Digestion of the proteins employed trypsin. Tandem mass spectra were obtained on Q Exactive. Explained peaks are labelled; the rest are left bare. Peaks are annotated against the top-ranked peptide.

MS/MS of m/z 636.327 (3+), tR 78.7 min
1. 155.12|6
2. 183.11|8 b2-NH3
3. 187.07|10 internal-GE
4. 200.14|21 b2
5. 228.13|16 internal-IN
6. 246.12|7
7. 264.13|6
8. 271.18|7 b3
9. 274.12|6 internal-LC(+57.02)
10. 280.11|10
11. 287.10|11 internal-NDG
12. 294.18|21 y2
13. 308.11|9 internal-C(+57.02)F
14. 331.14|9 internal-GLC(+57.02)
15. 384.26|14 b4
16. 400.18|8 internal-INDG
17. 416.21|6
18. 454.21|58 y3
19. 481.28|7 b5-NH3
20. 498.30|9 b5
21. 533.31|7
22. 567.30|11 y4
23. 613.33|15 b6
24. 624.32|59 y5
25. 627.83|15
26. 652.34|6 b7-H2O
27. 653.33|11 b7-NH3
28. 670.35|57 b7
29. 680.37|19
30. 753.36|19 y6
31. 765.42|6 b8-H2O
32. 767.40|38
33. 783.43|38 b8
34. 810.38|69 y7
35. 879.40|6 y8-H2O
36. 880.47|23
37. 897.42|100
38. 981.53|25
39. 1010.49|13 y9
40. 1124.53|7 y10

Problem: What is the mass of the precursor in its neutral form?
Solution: 1905.959 Da, calculated as (m/z − 1.00728) × 3.

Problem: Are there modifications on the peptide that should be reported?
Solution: Reportable modification: yes; carbamidomethylation on C16.

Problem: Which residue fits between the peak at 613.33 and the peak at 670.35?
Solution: The spacing comes out at 57.02. That corresponds to glycine (G), residue mass 57.02.

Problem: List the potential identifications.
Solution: KAAINDGINLSGEGLC(+57.02)FK
Confidence in the match: 0.99

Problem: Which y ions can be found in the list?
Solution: y2, y3, y4, y5, y6, y7, y9 and y10.

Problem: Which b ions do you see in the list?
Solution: b2, b3, b4, b5, b6, b7 and b8.

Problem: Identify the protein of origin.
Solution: Leukocyte cell-derived chemotaxin-2 isoform X1 (LOC106604583, A0A1S3RSY3), residues 132 to 149 (shared; other genes: 2).

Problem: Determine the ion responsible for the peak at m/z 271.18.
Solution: m/z 271.18 is due to b3, that is, the first 3 residues (KAA), charge 1+.